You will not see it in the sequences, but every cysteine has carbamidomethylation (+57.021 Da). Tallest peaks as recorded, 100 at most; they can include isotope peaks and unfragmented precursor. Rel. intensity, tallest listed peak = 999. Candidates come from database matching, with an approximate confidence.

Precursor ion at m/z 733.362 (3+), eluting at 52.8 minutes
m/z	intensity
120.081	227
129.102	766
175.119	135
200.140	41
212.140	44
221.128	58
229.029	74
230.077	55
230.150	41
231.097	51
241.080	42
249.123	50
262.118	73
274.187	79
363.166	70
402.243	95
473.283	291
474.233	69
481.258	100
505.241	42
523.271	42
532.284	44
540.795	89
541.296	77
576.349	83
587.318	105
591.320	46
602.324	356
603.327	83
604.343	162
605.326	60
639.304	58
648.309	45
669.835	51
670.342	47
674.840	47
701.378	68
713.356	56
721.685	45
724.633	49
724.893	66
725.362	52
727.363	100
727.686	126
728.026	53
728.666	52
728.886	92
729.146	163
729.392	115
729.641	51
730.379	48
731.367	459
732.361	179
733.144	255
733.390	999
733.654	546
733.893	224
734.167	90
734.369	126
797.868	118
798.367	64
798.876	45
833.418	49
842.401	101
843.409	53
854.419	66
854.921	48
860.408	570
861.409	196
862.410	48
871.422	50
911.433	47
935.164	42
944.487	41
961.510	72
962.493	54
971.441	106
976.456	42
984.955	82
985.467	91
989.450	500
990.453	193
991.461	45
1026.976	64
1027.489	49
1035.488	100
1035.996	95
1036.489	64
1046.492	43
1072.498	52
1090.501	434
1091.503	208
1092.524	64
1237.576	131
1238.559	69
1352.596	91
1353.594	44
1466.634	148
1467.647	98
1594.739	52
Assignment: KTFNIKNDFTEEEEAQVR
ID confidence: very strong
Modifications: none
Calculated mass: 2197.0651 Da
Share of listed intensity explained: 58%
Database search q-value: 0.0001
Protein match: S-phase kinase-associated protein 1 (SKP1, P63208)
Measured neutral mass: 2197.064 Da
Order not fixed by the main ion series: none
Fragment annotation:
y_7	860.41
y_8	989.45
y_6	731.37
y_9	1090.50
y_5	602.32
y_4	473.28
imm. F	120.08
y_9 M+1	1091.50
y_7 M+1	861.41
y_8 M+1	990.45
b_5	604.34
y_12	1466.63
y_1	175.12
y_10	1237.58
p-NH3³⁺	727.69
y_13²⁺	797.87
y_8-H2O	971.44
b_5-NH3	587.32
y_7-H2O	842.40
b_8²⁺	481.26
p-H2O³⁺	727.36
y_17²⁺	1035.49
y_12 M+1	1467.65
y_17²⁺ M+1	1036.00
y_3	402.24
y_11	1352.60
y_5 M+1	603.33
a_5	576.35
y_2	274.19
internal-FN	262.12
b_8	961.51
internal-TFN	363.17
b_4-NH3	474.23
y_14²⁺	854.42
y_17²⁺ M+2	1036.49
y_17-NH3²⁺	1026.98
y_13²⁺ M+1	798.37
internal-TF-CO	221.13
y_6-H2O	713.36
internal-ND	230.08
p-NH3³⁺ M+1	728.03
y_7-H2O M+1	843.41
y_13	1594.74
y_9-H2O	1072.50
b_11²⁺	669.84
internal-TE	231.10
internal-TF	249.12
y_14²⁺ M+1	854.92
y_7 M+2	862.41
y_15²⁺	911.43
b_11²⁺ M+1	670.34
y_8 M+2	991.46
y_13²⁺ M+2	798.88
y_11 M+1	1353.59
b_2-H2O	212.14
internal-KNDF	505.24
y_16-NH3²⁺	976.46
b_8-NH3	944.49
b_2	230.15

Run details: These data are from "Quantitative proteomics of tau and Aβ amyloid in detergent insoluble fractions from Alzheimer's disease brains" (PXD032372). The sample is from Homo sapiens. Experimental condition: material: frontal cortex; clinical group: Alzheimer's disease. The peptides come from proteins digested with Lys-N. MS2 spectra: HCD, acquired on Orbitrap Eclipse.